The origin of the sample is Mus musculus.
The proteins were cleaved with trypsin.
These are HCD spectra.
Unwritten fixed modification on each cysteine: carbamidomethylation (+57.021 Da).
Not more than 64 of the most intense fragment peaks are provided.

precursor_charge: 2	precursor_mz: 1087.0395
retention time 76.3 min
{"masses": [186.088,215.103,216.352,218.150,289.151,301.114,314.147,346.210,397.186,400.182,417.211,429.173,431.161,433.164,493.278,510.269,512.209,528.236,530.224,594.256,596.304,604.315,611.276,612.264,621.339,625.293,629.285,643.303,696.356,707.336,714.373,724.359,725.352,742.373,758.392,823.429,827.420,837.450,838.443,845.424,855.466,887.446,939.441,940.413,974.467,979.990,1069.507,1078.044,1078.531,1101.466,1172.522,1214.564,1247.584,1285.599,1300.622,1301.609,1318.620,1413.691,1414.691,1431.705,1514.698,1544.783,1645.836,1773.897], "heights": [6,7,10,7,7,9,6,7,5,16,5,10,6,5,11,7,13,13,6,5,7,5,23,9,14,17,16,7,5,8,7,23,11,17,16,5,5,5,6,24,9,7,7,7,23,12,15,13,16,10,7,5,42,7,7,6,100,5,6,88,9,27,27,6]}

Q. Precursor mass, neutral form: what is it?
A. 2172.064 Da, calculated as (m/z − 1.00728) × 2.

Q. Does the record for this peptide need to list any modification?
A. Modifications to report: none.

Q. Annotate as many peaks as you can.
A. y2 at 218.150; y3 at 346.210; y4 at 493.278; y5 at 621.339; y6 at 758.392; y7 at 845.424; y8 at 974.467; y10 at 1247.584; y11 at 1318.620; y12 at 1431.705; y13 at 1544.783; y14 at 1645.836; y14^2 at 823.429; y15 at 1773.897; y15^2 at 887.446; y17^2 at 979.990; b2 at 215.103; b4 at 400.182; b5 at 528.236; b6 at 629.285; b7 at 742.373; b8 at 855.466; y5-17 at 604.315; y7-18 at 827.420; y11-18 at 1300.622; y11-17 at 1301.609; y12-18 at 1413.691; y12-17 at 1414.691; b6-18 at 611.276; b6-17 at 612.264; b7-18 at 724.359; b7-17 at 725.352; b8-18 at 837.450; b8-17 at 838.443; b10-17 at 1069.507; a7 at 714.373; parent-18^2 at 1078.044; parent-17^2 at 1078.531; int. GQ at 186.088; int. DGQ at 301.114; int. GQQ at 314.147; int. DGQQ at 429.173

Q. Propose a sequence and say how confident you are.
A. VDGQQTIIACIESHQFQAK
Match probability: 0.99
Other possibilities: none in contention

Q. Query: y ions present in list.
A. y2, y3, y4, y5, y6, y7, y8, y10, y11, y12, y13, y14, y15 and y17.

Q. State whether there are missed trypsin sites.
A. Zero.

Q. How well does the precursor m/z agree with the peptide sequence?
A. Error in ppm: +0.5 (calculated m/z 1087.0390).

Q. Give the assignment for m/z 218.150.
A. Peak at m/z 218.150, assigned y2: the last 2 residues (AK), charge 1+.